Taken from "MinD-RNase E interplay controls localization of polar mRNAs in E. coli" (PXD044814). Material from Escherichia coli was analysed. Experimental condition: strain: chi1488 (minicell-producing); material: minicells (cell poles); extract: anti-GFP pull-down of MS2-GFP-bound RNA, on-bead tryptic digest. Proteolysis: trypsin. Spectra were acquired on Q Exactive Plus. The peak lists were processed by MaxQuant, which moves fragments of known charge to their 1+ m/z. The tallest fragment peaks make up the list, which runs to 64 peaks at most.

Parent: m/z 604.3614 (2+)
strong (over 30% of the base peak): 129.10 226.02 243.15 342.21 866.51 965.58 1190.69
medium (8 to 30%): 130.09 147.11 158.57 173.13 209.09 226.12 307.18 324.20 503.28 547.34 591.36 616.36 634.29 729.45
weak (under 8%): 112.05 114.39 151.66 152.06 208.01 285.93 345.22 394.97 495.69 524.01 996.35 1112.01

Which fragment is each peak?
147.11: y1, 503.28: y4, 616.36: y5, 729.45: y6, 866.51: y7, 965.58: y8, 547.34: y9++, 243.15: b2, 342.21: b3, 129.10: y1-H2O, 130.09: y1-NH3, 226.12: b2-NH3, 324.20: b3-H2O

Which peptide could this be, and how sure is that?
- NKVHIINLEK [99%]

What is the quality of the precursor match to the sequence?
Computed m/z 604.3615, giving -0.2 ppm error.